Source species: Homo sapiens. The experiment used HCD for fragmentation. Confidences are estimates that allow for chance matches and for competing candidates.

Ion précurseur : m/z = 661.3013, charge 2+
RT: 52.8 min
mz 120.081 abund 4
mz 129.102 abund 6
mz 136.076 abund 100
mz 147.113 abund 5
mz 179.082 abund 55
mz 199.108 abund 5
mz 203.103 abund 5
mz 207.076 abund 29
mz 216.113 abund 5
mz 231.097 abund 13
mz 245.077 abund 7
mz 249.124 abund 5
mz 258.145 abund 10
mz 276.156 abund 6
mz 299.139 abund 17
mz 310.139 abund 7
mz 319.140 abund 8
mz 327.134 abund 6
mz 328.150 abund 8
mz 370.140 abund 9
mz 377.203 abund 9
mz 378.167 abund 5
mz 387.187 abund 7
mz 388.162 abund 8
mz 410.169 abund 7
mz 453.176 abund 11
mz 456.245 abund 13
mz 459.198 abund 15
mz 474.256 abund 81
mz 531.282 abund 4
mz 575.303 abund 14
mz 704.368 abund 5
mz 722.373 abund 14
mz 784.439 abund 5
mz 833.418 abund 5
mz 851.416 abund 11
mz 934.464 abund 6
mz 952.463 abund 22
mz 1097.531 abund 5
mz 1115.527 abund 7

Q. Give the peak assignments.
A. y1 at 147.11, y2 at 276.16, y3 at 377.20, y4 at 474.26, y5 at 575.30, y6 at 722.37, y7 at 851.42, y8 at 952.46, y9 at 1115.53, b1 at 207.08, b2 at 370.14, y1-H2O at 129.10, y2-H2O at 258.15, y4-H2O at 456.25, y6-H2O at 704.37, b3-H2O at 453.18, a1 at 179.08, int(TP) at 199.11, int(TE-CO) at 203.10, int(TE) at 231.10, int(FT) at 249.12, int(PTE-H2O) at 310.14, int(PTE) at 328.15, int(TEF) at 378.17, F immonium at 120.08, Y immonium at 136.08

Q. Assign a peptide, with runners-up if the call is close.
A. {"[Carbamyl]-YYTEFTPTEK": "99%"}